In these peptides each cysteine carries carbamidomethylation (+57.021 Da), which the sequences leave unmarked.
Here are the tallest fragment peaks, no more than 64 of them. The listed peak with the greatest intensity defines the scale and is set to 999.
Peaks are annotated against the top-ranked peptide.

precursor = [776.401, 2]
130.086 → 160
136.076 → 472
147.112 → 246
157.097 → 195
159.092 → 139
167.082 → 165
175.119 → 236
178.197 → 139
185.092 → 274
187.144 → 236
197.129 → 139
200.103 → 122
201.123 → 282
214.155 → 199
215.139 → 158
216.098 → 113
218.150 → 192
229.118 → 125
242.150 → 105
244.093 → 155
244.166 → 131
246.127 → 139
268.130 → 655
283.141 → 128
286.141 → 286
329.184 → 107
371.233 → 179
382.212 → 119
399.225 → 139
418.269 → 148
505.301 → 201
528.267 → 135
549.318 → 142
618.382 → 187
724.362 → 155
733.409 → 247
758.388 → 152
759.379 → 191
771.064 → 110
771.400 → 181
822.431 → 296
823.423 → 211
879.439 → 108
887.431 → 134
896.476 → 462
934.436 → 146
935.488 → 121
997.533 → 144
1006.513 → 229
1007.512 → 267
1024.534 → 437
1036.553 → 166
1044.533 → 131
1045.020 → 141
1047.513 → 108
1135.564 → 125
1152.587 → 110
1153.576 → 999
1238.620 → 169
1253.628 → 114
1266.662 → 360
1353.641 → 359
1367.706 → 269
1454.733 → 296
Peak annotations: 147.11 -> y1 +K, 218.15 -> y2 +A, 418.27 -> y4 +SL, 505.30 -> y5 +S, 618.38 -> y6 +L, 733.41 -> y7 +D, 896.48 -> y8 +Y, 1024.53 -> y9 +Q, 1153.58 -> y10 +E, 1266.66 -> y11 +L, 1367.71 -> y12 +T, 1454.73 -> y13 +S, 185.09 -> b2 +PS, 286.14 -> b3 +T, 399.23 -> b4 +L, 528.27 -> b5 +E, 1047.51 -> b9, 130.09 -> y1-NH3, 201.12 -> y2-NH3, 879.44 -> y8-NH3, 1006.51 -> y9-H2O, 1007.51 -> y9-NH3, 1135.56 -> y10-H2O, 167.08 -> b2-H2O, 268.13 -> b3-H2O, 157.10 -> a2, 371.23 -> a4, 187.14 -> internal TL-CO, 197.13 -> internal TL-H2O, 215.14 -> internal TL, 229.12 -> internal DL, 136.08 -> imm(Y)
Peptide: PSTLEQYDLSSLAK
P(correct): 99%
Monoisotopic mass: 1550.7828 Da; Matched intensity: 63%; Bonds covered: 12 of 13; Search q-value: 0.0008; Protein: Cation-independent mannose-6-phosphate receptor (IGF2R, P11717); Location: 772-785; Protein's organism: Homo sapiens; Precursor neutral mass: 1550.787 Da; Stretches of unproven order: S11-L12

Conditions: Sample source (organism): Homo sapiens. Sample conditions: strain: HEK-293T; material: cells; genotype: Flag empty vector; treatment: anti-Flag immunoprecipitation; time: 48 h after transfection; extract: Flag M2-agarose pull-down, SDS-PAGE. Proteins were subjected to digestion with trypsin. MS/MS on Orbitrap Fusion Lumos, fragmentation by HCD.